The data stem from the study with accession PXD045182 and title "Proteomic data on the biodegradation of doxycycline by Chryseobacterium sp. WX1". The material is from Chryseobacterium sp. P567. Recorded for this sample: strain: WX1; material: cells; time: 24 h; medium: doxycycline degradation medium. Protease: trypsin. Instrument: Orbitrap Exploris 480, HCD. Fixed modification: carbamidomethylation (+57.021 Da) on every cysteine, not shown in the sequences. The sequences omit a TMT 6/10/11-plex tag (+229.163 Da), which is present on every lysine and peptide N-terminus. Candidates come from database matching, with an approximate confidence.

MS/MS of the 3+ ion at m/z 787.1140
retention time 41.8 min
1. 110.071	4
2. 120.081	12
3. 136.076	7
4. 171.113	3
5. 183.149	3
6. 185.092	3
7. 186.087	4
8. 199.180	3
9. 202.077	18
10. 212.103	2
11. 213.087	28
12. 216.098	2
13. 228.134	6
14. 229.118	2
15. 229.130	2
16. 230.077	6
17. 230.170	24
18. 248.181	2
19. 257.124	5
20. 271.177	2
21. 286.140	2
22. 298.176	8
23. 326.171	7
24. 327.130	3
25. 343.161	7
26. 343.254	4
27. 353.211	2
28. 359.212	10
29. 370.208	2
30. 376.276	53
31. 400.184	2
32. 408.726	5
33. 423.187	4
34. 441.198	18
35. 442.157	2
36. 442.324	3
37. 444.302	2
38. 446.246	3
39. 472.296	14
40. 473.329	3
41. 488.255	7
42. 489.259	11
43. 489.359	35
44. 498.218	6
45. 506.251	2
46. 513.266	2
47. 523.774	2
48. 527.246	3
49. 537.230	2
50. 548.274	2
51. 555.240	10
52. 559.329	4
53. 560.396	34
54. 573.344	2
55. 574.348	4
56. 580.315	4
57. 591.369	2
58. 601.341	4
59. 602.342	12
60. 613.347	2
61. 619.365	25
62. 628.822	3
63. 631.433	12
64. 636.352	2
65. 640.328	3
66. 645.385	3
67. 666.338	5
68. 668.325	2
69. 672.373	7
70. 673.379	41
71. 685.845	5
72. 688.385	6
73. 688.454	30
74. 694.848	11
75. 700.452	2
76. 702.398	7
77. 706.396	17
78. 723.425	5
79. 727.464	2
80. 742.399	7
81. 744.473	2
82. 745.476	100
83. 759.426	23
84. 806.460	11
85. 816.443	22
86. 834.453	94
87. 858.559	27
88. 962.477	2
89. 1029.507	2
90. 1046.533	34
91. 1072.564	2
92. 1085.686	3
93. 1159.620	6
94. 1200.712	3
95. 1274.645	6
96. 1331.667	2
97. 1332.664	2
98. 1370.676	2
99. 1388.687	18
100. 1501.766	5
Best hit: EIFSQPDIDGGLIGGAALK [0.99]
Explained intensity: 72%; Bonds covered: 17 of 18; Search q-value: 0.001; Observed mass: 2358.320 Da
Identified fragments:
376.28  y1
489.36  y2
560.40  y3
631.43  y4
688.45  y5
745.48  y6
858.56  y7
1085.69  y10
1200.71  y11
359.21  b1
472.30  b2
619.37  b3
706.40  b4
834.45  b5
1046.53  b7
1159.62  b8
1274.65  b9
1331.67  b10
1388.69  b11
1501.77  b12
688.39  b4-H2O
816.44  b5-H2O
1029.51  b7-NH3
1370.68  b11-H2O
444.30  a2
591.37  a3
806.46  a5
171.11  int(GL)
185.09  int(PD-CO)
186.09  int(GGA)
213.09  int(PD)
216.10  int(SQ)
228.13  int(GGL)
229.12  int(DI)
230.08  int(DGG)
257.12  int(GGAA)
286.14  int(IDG)
326.17  int(PDI)
343.16  int(IDGG)
441.20  int(PDID)
498.22  int(PDIDG)
555.24  int(PDIDGG)
120.08  F immonium
230.17  intact tag
1332.66  b10 M+1